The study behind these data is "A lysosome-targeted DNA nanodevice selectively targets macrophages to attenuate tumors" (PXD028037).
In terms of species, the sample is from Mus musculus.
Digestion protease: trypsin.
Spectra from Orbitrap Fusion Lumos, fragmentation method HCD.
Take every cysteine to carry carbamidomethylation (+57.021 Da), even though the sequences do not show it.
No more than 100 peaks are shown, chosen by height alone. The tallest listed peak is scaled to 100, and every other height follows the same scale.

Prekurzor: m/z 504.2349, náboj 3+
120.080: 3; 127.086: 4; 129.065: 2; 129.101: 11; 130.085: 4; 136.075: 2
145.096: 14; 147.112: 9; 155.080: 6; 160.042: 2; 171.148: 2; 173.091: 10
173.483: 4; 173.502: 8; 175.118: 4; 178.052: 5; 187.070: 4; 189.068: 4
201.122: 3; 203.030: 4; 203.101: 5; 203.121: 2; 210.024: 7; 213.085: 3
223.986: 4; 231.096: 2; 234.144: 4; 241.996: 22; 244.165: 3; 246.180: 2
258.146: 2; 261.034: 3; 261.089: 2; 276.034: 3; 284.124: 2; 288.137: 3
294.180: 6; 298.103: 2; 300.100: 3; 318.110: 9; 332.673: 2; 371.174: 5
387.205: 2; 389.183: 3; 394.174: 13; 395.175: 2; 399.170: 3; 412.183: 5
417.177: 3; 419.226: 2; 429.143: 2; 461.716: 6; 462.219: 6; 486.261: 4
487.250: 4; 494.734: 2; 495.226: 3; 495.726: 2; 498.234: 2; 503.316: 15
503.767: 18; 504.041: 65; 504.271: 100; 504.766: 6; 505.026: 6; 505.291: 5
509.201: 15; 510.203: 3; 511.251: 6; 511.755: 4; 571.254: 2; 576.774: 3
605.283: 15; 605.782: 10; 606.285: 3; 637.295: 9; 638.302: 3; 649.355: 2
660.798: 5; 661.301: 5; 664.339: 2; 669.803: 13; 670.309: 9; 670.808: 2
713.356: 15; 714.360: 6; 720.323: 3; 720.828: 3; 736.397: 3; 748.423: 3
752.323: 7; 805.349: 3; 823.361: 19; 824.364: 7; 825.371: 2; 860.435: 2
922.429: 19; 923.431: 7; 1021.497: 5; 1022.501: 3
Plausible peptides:
* ATEGMVVADKN(deam)CSK - confident
PTMs: deamidation on N11
Chemical formula: C60H103N17O24S2
Theoretical neutral mass: 1509.6803 Da
Backbone bonds with an ion: 13 of 13
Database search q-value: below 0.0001
Species: Mus musculus
Precursor neutral mass: 1509.683 Da
Annotation: 129.101 y1-18, 130.085 y1-17, 145.096 a2, 147.112 y1, 155.080 b2-18, 173.091 b2, 187.070 int. EG, 189.068 int. GM, 203.101 int. TE-28, 213.085 int. TE-18, 231.096 int. TE, 234.144 y2, 284.124 b3-18, 288.137 int. GMV, 300.100 int. EGM-18, 318.110 int. EGM, 387.205 int. GMVV, 394.174 y3, 395.175 y3 13C, 412.183 y7^2, 417.177 int. EGMV, 461.716 y8^2, 462.219 y8^2 13C, 498.234 p-18^3, 509.201 y4, 510.203 y4 13C, 511.251 y9^2, 511.755 y9^2 13C, 571.254 b6-18, 576.774 y10^2, 605.283 y11^2, 605.782 y11^2 13C, 606.285 y11^2 13C2, 637.295 y5, 638.302 y5 13C, 660.798 y12-18^2, 661.301 y12-18^2 13C, 669.803 y12^2, 670.309 y12^2 13C, 670.808 y12^2 13C2, 720.323 y13^2, 720.828 y13^2 13C, 752.323 y6, 805.349 y7-18, 823.361 y7, 824.364 y7 13C, 825.371 y7 13C2, 922.429 y8, 923.431 y8 13C, 1021.497 y9, 1022.501 y9 13C